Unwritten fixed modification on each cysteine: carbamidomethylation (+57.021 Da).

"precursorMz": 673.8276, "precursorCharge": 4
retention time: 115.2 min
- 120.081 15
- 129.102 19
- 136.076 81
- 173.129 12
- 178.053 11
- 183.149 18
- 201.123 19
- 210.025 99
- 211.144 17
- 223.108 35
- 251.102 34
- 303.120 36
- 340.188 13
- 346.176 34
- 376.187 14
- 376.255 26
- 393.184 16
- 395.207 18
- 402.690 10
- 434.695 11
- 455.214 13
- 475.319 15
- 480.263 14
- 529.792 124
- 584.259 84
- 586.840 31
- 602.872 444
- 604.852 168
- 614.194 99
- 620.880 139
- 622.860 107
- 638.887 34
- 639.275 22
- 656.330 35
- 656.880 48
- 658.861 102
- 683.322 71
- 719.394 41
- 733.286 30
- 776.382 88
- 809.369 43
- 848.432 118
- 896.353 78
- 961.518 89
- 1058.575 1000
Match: YSLFDPCKEM[Oxidation]AYIPLEDEVKTK (highly likely, 90%)
Formula: C121H186N26O39S2 | Calculated mass: 2691.2812 Da | Error: +0.0 ppm | Explained intensity: 56% | Bond coverage: 7 of 21 | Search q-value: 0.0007 | From protein: ADP,ATP carrier protein (CHLRE_08g358526v5, A8JID6) | Residues: 472-493 | Taxon: Chlamydomonas reinhardtii | Neutral mass: 2691.281 Da
Annotated peaks: y9 (1058.575) | y9^2 (529.792) | y7 (848.432) | y11-H2O^2 (658.861) | y8 (961.518) | int PLEDE (584.259) | Y immonium (136.076) | int PLEDEV (683.322) | y6 (719.394) | a2 (223.108) | b3-H2O (346.176) | b2 (251.102) | y3 (376.255) | int SL (201.123) | y1-H2O (129.102) | int IP-CO (183.149) | int IP (211.144) | y4 (475.319) | F immonium (120.081) | int LFD (376.187) | int PLED (455.214) | int PLE (340.188) | int SL-CO (173.129)

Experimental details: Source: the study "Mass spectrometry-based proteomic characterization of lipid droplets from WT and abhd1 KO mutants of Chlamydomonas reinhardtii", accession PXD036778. Source organism: Chlamydomonas reinhardtii. The sample: material: isolated lipid droplets; treatment: nitrogen starvation; genotype: abhd1-2 knockout. The sample was digested using trypsin. The data come from Q Exactive HF.